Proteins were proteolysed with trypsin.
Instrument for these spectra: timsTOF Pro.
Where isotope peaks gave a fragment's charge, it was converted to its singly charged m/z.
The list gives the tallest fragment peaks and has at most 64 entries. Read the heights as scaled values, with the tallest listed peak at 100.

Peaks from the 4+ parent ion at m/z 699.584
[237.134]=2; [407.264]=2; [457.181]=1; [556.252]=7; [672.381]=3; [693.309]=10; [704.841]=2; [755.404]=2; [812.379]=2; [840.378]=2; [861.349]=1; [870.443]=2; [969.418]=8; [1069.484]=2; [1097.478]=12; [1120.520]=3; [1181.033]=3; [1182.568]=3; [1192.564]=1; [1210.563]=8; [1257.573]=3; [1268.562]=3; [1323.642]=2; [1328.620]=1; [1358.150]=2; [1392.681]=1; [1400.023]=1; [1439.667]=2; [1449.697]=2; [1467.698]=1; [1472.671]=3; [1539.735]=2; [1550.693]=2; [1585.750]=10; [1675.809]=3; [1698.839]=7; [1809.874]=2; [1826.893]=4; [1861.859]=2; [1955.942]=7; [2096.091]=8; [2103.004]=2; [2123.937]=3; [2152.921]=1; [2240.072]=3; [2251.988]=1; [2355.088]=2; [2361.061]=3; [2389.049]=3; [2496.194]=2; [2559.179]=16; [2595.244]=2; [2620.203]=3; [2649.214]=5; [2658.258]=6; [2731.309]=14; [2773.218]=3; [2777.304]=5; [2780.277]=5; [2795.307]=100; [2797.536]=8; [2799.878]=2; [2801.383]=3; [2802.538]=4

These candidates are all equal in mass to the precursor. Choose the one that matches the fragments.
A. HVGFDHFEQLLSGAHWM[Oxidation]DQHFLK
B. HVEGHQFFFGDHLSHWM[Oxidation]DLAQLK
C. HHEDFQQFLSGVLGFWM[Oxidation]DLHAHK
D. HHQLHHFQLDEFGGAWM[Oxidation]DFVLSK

Pick A, HVGFDHFEQLLSGAHWM[Oxidation]DQHFLK.

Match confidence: good, 95%
Matched peaks: b2 at 237.134, y3 at 407.264, int. GFDH at 457.181, b5 at 556.252, y5 at 672.381, b6 at 693.309, a7 at 812.379, b7 at 840.378, y7-CH4SO at 870.443, b8 at 969.418, a9 at 1069.484, b9 at 1097.478, y8 at 1120.520, a10 at 1182.568, b10 at 1210.563, y9 at 1257.573, b21²⁺ at 1268.562, b11 at 1323.642, y10 at 1328.620, b13-H2O at 1449.697, b13 at 1467.698, y12 at 1472.671, y13 at 1585.750, b15 at 1675.809, y14 at 1698.839, y15-NH3 at 1809.874, y15 at 1826.893, b16 at 1861.859, y16 at 1955.942, y17 at 2103.004, b18 at 2123.937, y18 at 2240.072, b19 at 2251.988, y19 at 2355.088, a20 at 2361.061, b20 at 2389.049, y21 at 2559.179, b22 at 2649.214, y22 at 2658.258, precursor at 2795.307